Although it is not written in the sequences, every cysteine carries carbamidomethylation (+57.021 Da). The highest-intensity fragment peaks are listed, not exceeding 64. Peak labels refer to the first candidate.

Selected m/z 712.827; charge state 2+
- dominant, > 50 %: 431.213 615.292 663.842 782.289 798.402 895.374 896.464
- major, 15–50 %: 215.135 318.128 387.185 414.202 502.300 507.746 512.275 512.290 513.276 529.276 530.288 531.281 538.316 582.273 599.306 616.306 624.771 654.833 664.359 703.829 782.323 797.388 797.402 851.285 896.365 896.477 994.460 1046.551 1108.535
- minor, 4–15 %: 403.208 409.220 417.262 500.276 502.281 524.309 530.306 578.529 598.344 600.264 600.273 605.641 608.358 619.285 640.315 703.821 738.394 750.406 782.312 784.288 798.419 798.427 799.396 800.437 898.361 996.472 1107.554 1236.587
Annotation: 403.208 is y3, 615.292 is y5, 782.289 is y6, 895.374 is y7, 994.460 is y8, 1236.587 is y10, 318.128 is b3, 431.213 is b4, 530.288 is b5, 797.402 is y7-H3PO4, 896.464 is y8-H3PO4, 512.275 is b5-H2O, 663.842 is parent-H3PO4 2+, 703.821 is parent-H2O 2+
Possible sequences:
1. STELVLS(ph)PDMPR (0.99)
Monoisotopic mass: 1423.6418 Da
Explained intensity: 43%
Bonds covered: 7 of 11
Protein's organism: Homo sapiens
Measured neutral mass: 1423.639 Da

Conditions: The sample analysed here came from Homo sapiens. Sample conditions: strain: HEK293T; material: cell lysate; extract: TiO2 phosphopeptide enrichment. Peptides were generated by digestion with trypsin.